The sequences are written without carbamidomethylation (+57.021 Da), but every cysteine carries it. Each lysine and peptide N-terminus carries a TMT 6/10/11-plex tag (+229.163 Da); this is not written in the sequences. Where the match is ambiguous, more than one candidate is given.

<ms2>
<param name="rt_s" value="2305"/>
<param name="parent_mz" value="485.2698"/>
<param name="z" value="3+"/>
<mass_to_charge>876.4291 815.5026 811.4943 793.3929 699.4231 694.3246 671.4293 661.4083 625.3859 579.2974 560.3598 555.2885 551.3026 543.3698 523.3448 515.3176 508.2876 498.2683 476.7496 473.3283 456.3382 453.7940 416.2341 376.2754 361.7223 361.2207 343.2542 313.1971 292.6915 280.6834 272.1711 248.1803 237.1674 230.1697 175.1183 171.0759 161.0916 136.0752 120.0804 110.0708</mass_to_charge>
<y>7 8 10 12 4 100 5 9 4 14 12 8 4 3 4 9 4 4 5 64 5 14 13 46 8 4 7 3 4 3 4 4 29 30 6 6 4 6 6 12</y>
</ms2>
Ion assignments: 376.2754 y1 | 473.3283 y2 | 237.1674 y2 2+ | 560.3598 y3 | 280.6834 y3 2+ | 661.4083 y4 | 416.2341 b2 | 579.2974 b3 | 694.3246 b4 | 793.3929 b5 | 272.1711 y3-NH3 2+ | 876.4291 b6-H2O | 551.3026 a3 | 136.0752 imm. Y | 230.1697 intact tag
Best hit: GEYDVTSPK (0.99)
Formula: C59[13C]8H106N12[15N]2O21; Calculated monoisotopic mass: 1452.7866 Da; Error: +0.7 ppm; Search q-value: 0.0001; Protein: AHNAK nucleoprotein (AHNAK, A0ABI8ARF9); Taxon: Felis catus; Precursor neutral mass: 1452.788 Da

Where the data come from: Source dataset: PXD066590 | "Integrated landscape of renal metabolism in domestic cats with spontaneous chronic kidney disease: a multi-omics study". The biological material was derived from Felis catus. Conditions of this sample: material: kidney cortex. The digestion used trypsin. Instrument = Orbitrap Fusion Lumos.